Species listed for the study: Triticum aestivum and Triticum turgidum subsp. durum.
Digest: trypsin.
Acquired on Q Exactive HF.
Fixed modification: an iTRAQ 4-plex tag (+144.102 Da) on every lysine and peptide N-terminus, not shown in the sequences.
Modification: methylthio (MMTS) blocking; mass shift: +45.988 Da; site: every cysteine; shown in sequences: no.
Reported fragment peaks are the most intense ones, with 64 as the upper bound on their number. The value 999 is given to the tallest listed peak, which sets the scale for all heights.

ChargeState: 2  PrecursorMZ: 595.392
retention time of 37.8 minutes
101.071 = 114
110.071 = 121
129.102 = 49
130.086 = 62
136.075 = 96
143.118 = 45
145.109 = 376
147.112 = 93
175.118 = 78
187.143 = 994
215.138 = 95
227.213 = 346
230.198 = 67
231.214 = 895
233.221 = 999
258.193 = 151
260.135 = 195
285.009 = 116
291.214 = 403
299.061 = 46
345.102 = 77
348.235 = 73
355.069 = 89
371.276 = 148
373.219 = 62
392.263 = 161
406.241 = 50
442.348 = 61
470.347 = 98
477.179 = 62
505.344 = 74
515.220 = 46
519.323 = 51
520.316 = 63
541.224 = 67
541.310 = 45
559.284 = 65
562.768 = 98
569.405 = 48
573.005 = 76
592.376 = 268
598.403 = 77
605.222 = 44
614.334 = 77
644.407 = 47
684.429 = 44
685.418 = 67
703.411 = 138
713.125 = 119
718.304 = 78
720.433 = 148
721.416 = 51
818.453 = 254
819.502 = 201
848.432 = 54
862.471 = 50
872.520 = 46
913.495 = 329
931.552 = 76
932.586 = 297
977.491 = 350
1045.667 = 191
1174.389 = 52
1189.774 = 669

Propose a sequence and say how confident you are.
LLVQSLTK
Match confidence: 99%
Not ruled out: nothing close

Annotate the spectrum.
precursor (1189.774) | y1 (291.214) | whole tag (145.109) | y7 (932.586) | y4 (592.376) | y6 (819.502) | y2 (392.263) | b1 (258.193) | b2 (371.276) | y5 (720.433) | y5-NH3 (703.411) | imm(Q) (101.071) | b3 (470.347) | b4 (598.403) | y3 (505.344) | a1 (230.198) | a3 (442.348)

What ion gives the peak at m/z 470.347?
The ion b3 gives the peak at m/z 470.347; it corresponds to the first 3 residues (LLV), charge 1+.

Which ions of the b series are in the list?
b1, b2, b3 and b4.

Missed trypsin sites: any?
Missed cleavages: none.

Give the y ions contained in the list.
y1, y2, y3, y4, y5, y6 and y7.